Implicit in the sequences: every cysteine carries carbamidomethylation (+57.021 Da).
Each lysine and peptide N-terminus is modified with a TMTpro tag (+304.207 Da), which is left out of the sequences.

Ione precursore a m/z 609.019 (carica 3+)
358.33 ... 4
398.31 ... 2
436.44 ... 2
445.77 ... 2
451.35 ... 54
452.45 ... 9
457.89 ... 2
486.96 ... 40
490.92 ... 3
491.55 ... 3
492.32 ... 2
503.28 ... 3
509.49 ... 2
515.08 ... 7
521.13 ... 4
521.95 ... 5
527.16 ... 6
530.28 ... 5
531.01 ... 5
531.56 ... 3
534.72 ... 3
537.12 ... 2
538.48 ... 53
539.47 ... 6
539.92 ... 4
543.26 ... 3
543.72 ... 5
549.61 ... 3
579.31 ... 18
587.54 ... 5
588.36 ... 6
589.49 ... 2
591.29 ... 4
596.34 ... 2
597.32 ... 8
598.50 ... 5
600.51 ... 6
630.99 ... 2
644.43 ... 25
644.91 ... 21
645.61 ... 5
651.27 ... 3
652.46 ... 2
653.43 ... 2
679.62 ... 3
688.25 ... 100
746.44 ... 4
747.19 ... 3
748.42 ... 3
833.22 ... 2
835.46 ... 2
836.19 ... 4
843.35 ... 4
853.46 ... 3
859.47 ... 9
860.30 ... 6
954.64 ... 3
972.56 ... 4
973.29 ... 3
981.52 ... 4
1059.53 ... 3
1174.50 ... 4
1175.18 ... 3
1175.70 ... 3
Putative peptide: MYFIISDLSK 99%
Modified residues: only the fixed ones
Formula: C73[13C]14H139N13[15N]4O22S
Intensity explained: 60%
Bond coverage: 7 of 9
From protein: Cytoplasmic dynein 2 heavy chain 1 (Dync2h1, Q45VK7)
Residues: 3501-3510
Observed mass: 1824.035 Da
Residues the ladder does not order: M1-F3
Peaks accounted for:
451.35 → y1
452.45 → y1 iso1
486.96 → b5^2
538.48 → y2
539.47 → y2 iso1
644.43 → b8^2
688.25 → b9^2
746.44 → b3
853.46 → y5
859.47 → b4
860.30 → b4 iso1
972.56 → b5
1059.53 → b6
1174.50 → b7

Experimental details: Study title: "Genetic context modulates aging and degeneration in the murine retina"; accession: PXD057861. Source species: Mus musculus. Sample conditions: material: retina; mixed conditions: nine mouse strains at 4, 12 and 18 months, both sexes, plus pooled carrier channel. Protease used: trypsin. Measured on Orbitrap Eclipse (CID). Low-resolution MS/MS; allow 0.5 m/z on fragment masses.